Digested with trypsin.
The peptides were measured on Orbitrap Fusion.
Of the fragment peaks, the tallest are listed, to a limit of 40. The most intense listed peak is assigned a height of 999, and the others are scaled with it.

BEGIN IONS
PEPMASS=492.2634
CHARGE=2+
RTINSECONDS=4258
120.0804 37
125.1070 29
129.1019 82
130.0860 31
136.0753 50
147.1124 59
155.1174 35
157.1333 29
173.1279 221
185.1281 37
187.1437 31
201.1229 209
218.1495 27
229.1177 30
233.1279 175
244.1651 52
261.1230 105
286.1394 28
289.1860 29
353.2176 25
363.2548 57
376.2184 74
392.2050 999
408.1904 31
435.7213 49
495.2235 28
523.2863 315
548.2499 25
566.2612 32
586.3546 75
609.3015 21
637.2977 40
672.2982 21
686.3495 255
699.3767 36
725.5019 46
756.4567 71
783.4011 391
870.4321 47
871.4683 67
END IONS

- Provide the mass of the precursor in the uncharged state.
  982.512 Da, calculated as (m/z − 1.00728) × 2.

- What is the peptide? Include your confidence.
  LSPYFSAAK
Conf.: 0.99

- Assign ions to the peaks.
  immonium F at 120.0804, y1-H2O at 129.1019, y1-NH3 at 130.0860, immonium Y at 136.0753, y1 at 147.1124, a2 at 173.1279, b2 at 201.1229, y2 at 218.1495, PY-CO internal at 233.1279, PY internal at 261.1230, y3 at 289.1860, y4 at 376.2184, y7^2 at 392.2050, PYF internal at 408.1904, y8^2 at 435.7213, SPYF internal at 495.2235, y5 at 523.2863, PYFSA internal at 566.2612, PYFSAA internal at 637.2977, y6 at 686.3495, y7 at 783.4011, y8 at 870.4321

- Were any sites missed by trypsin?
  None were missed.

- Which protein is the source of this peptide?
  Glycerol kinase (WMQ36_02000, A0ABV1D1S6, Enterocloster hominis), residues 132 to 140.